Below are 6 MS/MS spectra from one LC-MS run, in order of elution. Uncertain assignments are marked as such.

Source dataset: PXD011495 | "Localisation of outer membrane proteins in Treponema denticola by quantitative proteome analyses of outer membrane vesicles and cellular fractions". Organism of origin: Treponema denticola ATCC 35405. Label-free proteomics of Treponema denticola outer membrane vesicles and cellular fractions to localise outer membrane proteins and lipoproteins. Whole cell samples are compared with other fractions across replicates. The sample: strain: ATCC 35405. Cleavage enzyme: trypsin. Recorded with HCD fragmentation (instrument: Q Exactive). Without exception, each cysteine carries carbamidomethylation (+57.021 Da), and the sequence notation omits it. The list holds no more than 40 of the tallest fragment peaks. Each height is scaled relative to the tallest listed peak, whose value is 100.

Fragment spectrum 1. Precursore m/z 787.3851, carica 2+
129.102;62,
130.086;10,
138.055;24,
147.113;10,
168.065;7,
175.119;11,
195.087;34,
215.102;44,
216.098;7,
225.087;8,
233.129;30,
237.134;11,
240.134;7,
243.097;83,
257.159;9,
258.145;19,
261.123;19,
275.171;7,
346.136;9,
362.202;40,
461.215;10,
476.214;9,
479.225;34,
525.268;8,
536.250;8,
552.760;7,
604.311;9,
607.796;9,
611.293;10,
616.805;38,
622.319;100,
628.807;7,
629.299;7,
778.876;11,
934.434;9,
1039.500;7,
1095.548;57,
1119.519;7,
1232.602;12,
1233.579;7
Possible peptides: {"[Acetyl]-AEVHGSNSKPYSQK": "85%", "none of these": "15%"}
Elemental formula: C67H104N20O24; Explained intensity: 88%; Bonds covered: 9 of 13; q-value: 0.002; Measured neutral mass: 1572.756 Da
Labelled peaks:
129.102;62 y1-H2O,
130.086;10 y1-NH3,
138.055;24 none,
147.113;10 y1,
168.065;7 none,
175.119;11 none,
195.087;34 int HG,
215.102;44 a2,
216.098;7 int SQ,
225.087;8 b2-H2O,
233.129;30 int PY-CO,
237.134;11 int VH,
240.134;7 none,
243.097;83 b2,
257.159;9 y2-H2O,
258.145;19 y2-NH3,
261.123;19 int PY,
275.171;7 y2,
346.136;9 int GSNS,
362.202;40 y3,
461.215;10 b4-H2O,
476.214;9 int PYSQ,
479.225;34 b4,
525.268;8 y4,
536.250;8 b5,
552.760;7 none,
604.311;9 y5-H2O,
607.796;9 y11-H2O^2,
611.293;10 none,
616.805;38 y11^2,
622.319;100 y5,
628.807;7 none,
629.299;7 none,
778.876;11 precursor-NH3^2,
934.434;9 b9-H2O,
1039.500;7 none,
1095.548;57 y10,
1119.519;7 none,
1232.602;12 y11,
1233.579;7 none

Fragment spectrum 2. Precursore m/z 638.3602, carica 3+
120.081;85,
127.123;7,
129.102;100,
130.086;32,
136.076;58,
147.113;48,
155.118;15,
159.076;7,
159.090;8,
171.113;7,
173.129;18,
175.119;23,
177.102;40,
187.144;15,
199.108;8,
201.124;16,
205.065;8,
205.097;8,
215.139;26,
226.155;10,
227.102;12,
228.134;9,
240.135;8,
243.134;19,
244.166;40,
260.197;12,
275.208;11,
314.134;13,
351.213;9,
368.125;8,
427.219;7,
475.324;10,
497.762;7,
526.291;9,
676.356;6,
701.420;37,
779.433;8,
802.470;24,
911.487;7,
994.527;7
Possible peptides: {"[Delta:H(2)C(2)]-KLEELTGNTVTPESLKK": "80%", "none of these": "20%"}
Measured neutral mass: 1912.059 Da
Labelled peaks:
120.081;85 none,
127.123;7 a1,
129.102;100 y1-H2O,
130.086;32 y1-NH3,
136.076;58 none,
147.113;48 y1,
155.118;15 b1,
159.076;7 none,
159.090;8 none,
171.113;7 none,
173.129;18 none,
175.119;23 none,
177.102;40 none,
187.144;15 none,
199.108;8 none,
201.124;16 none,
205.065;8 none,
205.097;8 none,
215.139;26 none,
226.155;10 none,
227.102;12 none,
228.134;9 none,
240.135;8 none,
243.134;19 none,
244.166;40 none,
260.197;12 none,
275.208;11 y2,
314.134;13 int PES,
351.213;9 y6^2,
368.125;8 none,
427.219;7 int VTPE,
475.324;10 y4,
497.762;7 b9-H2O^2,
526.291;9 b4,
676.356;6 none,
701.420;37 y6,
779.433;8 b7-H2O,
802.470;24 y7,
911.487;7 b8,
994.527;7 b9-H2O

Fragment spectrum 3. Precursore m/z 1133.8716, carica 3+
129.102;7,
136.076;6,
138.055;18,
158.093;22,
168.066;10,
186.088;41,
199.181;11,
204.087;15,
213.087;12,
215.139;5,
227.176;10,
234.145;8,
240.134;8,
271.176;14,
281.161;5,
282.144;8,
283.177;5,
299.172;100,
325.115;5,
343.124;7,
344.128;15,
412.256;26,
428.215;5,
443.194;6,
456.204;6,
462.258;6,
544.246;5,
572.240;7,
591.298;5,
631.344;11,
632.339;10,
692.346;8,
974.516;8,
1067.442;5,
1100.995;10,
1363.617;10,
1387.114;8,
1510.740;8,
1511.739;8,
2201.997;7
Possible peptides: {"NAIIITPDMVEPGMHMNAVGGDCPGKTELDSK as its M+2 isotope": "90%"}
Elemental formula: C142H233N39O49S4; Explained intensity: 71%; Bonds covered: 10 of 31; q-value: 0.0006; Measured neutral mass: 3398.593 Da (M+2 peak)
Labelled peaks:
129.102;7 y1-H2O,
136.076;6 none,
138.055;18 none,
158.093;22 a2,
168.066;10 none,
186.088;41 b2,
199.181;11 int II-CO,
204.087;15 none,
213.087;12 int PD,
215.139;5 int IT,
227.176;10 int II,
234.145;8 y2,
240.134;8 none,
271.176;14 a3,
281.161;5 b3-H2O,
282.144;8 b3-NH3,
283.177;5 int PGK,
299.172;100 b3,
325.115;5 none,
343.124;7 none,
344.128;15 int PDM,
412.256;26 b4,
428.215;5 none,
443.194;6 int PDMV,
456.204;6 none,
462.258;6 y4,
544.246;5 none,
572.240;7 int PDMVE,
591.298;5 y5,
631.344;11 none,
632.339;10 none,
692.346;8 y6,
974.516;8 y9,
1067.442;5 none,
1100.995;10 y21^2,
1363.617;10 y13,
1387.114;8 none,
1510.740;8 none,
1511.739;8 none,
2201.997;7 none

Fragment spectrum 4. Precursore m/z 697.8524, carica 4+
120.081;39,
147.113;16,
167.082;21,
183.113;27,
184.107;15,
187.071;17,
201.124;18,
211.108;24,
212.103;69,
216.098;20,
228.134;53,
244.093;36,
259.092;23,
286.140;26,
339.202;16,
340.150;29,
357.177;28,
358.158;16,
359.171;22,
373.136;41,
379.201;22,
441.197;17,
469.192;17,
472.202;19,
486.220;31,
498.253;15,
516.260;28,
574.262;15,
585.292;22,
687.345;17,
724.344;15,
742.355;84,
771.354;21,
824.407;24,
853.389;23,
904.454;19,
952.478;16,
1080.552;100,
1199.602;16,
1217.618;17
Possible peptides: {"LNEEVADLPNFTNIHPLQPEHTMK as its M+1 isotope": "99%"}
Elemental formula: C123H191N33O39S; Explained intensity: 87%; Bonds covered: 12 of 23; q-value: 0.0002; Measured neutral mass: 2787.380 Da (M+1 peak)
Labelled peaks:
120.081;39 imm F,
147.113;16 y1,
167.082;21 none,
183.113;27 none,
184.107;15 int PN-CO,
187.071;17 int AD,
201.124;18 none,
211.108;24 b2-NH3,
212.103;69 int PN,
216.098;20 int TN,
228.134;53 b2,
244.093;36 int NE,
259.092;23 int EE,
286.140;26 int VAD,
339.202;16 int PLQ,
340.150;29 b3-NH3,
357.177;28 b3,
358.158;16 none,
359.171;22 int PNF,
373.136;41 int NEE,
379.201;22 y3,
441.197;17 none,
469.192;17 b4-NH3,
472.202;19 int NEEV,
486.220;31 b4,
498.253;15 y4-H2O,
516.260;28 y4,
574.262;15 int PNFTN,
585.292;22 b5,
687.345;17 int PNFTNI,
724.344;15 y6-H2O,
742.355;84 y6,
771.354;21 b7,
824.407;24 none,
853.389;23 y7-NH3,
904.454;19 none,
952.478;16 y16^2,
1080.552;100 y9,
1199.602;16 y10-H2O,
1217.618;17 y10

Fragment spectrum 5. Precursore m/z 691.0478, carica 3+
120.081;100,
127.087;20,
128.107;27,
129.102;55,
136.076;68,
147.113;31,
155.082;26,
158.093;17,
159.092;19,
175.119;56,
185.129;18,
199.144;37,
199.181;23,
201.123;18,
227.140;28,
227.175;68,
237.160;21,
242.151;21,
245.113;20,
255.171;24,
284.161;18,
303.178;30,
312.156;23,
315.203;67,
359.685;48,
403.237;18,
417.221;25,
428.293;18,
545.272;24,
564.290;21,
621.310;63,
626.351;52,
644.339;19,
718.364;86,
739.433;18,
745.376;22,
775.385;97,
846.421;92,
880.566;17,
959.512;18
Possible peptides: {"[Acetyl]-VLTDTKADLLIAGPGFNAGR": "90%"}
Elemental formula: C92H151N25O29; Explained intensity: 58%; Bonds covered: 10 of 19; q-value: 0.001; Measured neutral mass: 2070.122 Da
Labelled peaks:
120.081;100 imm F,
127.087;20 int GP-CO,
128.107;27 none,
129.102;55 none,
136.076;68 none,
147.113;31 none,
155.082;26 int GP,
158.093;17 y1-NH3,
159.092;19 none,
175.119;56 y1,
185.129;18 int IA,
199.144;37 none,
199.181;23 none,
201.123;18 none,
227.140;28 none,
227.175;68 a2,
237.160;21 b2-H2O,
242.151;21 int IAG,
245.113;20 none,
255.171;24 b2,
284.161;18 none,
303.178;30 y3,
312.156;23 none,
315.203;67 none,
359.685;48 y7^2,
403.237;18 none,
417.221;25 y4,
428.293;18 none,
545.272;24 none,
564.290;21 y5,
621.310;63 y6,
626.351;52 none,
644.339;19 none,
718.364;86 y7,
739.433;18 none,
745.376;22 none,
775.385;97 y8,
846.421;92 y9,
880.566;17 none,
959.512;18 y10

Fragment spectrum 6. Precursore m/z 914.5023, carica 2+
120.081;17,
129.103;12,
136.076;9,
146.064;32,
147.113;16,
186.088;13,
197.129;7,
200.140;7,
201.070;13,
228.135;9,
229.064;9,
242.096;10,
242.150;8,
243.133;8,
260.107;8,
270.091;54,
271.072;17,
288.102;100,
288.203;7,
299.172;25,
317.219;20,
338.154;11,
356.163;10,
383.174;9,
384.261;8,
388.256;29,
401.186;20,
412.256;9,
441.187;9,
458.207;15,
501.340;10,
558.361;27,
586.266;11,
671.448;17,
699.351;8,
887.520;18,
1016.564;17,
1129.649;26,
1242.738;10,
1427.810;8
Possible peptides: {"[Delta:H(2)C(2)]-M[Oxidation]NIGQILESELGLAGLK": "80%", "none of these": "20%"}
Measured neutral mass: 1826.990 Da
Labelled peaks:
120.081;17 none,
129.103;12 y1-H2O,
136.076;9 none,
146.064;32 a1,
147.113;16 y1,
186.088;13 int GQ,
197.129;7 none,
200.140;7 int NI-CO,
201.070;13 none,
228.135;9 int NI,
229.064;9 none,
242.096;10 none,
242.150;8 int QI,
243.133;8 int LE,
260.107;8 a2,
270.091;54 b2-H2O,
271.072;17 b2-NH3,
288.102;100 b2,
288.203;7 none,
299.172;25 int IGQ,
317.219;20 y3,
338.154;11 none,
356.163;10 none,
383.174;9 b3-H2O,
384.261;8 none,
388.256;29 y4,
401.186;20 b3,
412.256;9 int IGQI,
441.187;9 none,
458.207;15 b4,
501.340;10 y5,
558.361;27 y6,
586.266;11 b5,
671.448;17 y7,
699.351;8 b6,
887.520;18 y9,
1016.564;17 y10,
1129.649;26 y11,
1242.738;10 y12,
1427.810;8 y14